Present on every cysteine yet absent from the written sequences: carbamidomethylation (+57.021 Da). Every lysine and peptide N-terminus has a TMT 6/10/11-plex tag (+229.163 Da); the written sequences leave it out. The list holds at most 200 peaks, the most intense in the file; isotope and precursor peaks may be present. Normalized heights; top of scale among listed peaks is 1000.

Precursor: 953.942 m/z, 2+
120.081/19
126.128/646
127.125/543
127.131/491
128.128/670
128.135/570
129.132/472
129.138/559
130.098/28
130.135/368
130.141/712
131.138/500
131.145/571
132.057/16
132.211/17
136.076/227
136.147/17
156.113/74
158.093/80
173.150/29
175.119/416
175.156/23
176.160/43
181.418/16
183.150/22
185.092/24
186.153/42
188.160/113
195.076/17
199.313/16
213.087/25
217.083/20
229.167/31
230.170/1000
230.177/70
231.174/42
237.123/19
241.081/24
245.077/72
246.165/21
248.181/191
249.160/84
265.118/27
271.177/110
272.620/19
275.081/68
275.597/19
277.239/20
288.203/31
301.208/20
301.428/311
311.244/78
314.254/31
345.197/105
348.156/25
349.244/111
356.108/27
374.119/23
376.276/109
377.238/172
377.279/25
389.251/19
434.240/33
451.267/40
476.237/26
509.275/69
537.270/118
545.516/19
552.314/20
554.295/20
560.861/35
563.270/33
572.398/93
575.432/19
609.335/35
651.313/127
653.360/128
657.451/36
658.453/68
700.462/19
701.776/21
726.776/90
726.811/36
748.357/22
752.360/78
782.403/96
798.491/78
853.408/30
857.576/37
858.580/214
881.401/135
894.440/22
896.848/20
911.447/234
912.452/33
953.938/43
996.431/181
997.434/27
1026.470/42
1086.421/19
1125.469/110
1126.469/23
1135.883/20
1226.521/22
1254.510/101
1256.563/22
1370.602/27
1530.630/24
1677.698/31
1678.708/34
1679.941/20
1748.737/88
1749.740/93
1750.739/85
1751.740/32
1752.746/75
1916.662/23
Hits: {"FCNTEDEETTYLR": 0.99}
Formula: C78[13C]4H124N19[15N]O30S
Calculated monoisotopic mass: 1905.8617 Da
Bonds covered: 12 of 12
Protein's organism: Mus musculus
Order not fixed by the main ion series: none
Fragment annotation:
y1: 175.119
y2: 288.203
y3: 451.267
y4: 552.314
y5: 653.360
y6: 782.403
y7: 911.447
y8: 1026.470
y10: 1256.563
y11: 1370.602
y12: 1530.630
b1: 377.238
b2: 537.270
b3: 651.313
b4: 752.360
b5: 881.401
b6: 996.431
b7: 1125.469
b8: 1254.510
y1-17: 158.093
y2-17: 271.177
y3-17: 434.240
a1: 349.244
a2: 509.275
a5: 853.408
a8: 1226.521
p(2+): 953.938
EDE-18 internal: 356.108
EDE internal: 374.119
imm. F: 120.081
imm. Y: 136.076
whole tag: 230.170
tag reporter: 126.128
tag reporter: 127.125
tag reporter: 127.131
tag reporter: 128.128
tag reporter: 128.135
tag reporter: 129.132
tag reporter: 129.138
tag reporter: 130.135
tag reporter: 130.141
tag reporter: 131.138
tag reporter: 131.145
whole tag 13C: 231.174
y7 13C: 912.452
b6 13C: 997.434
b7 13C: 1126.469

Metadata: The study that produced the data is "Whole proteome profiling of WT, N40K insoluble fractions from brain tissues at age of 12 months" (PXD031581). The sample was prepared from Mus musculus. Experimental condition: run type: fraction series; material: hippocampus; time: 12 months of age; extract: RIPA-insoluble fraction (8 M urea, 2% SDS); tmt mix: wild type and N40K transgenic; fraction: 29. enzyme=trypsin. Mass spectrometer Q Exactive HF, fragmentation HCD.